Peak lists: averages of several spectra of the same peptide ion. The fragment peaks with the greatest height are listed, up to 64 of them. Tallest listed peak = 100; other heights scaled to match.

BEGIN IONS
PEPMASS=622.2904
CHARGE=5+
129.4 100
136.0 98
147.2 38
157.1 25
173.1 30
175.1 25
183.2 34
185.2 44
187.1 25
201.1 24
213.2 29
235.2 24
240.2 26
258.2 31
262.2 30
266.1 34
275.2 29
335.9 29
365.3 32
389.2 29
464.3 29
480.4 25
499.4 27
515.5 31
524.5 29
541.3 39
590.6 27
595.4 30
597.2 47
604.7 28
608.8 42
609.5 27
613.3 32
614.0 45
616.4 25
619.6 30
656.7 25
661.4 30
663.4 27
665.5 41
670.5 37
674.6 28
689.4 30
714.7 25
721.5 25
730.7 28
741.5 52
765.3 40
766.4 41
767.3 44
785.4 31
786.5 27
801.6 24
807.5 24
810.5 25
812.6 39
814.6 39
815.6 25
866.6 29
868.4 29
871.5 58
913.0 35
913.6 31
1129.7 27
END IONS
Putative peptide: DGFEEEKPDVHPPAVLEENYAAHEEQK
Est. probability: 90%
PTMs: none; Elemental formula: C136H199N35O49; Calculated mass: 3106.4156 Da; Residues the ladder does not order: D1-G2, F3-D9, V10-H11, P12-L16, E17-Y20, H23-E25
Peaks accounted for:
* 136.0 = immonium Y
* 147.2 = y_1
* 173.1 = b_2
* 275.2 = y_2
* 335.9 = y_5^2
* 524.5 = b_9^2
* 670.5 = y_5
* 674.6 = y_11^2
* 730.7 = b_13-18^2
* 741.5 = y_6
* 812.6 = y_7
* 913.0 = y_16^2
* 1129.7 = b_10-17

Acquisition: The sample is from Zea mays. Peptides were fragmented with HCD. Fragments were measured at unit resolution, so match them within 0.5 m/z.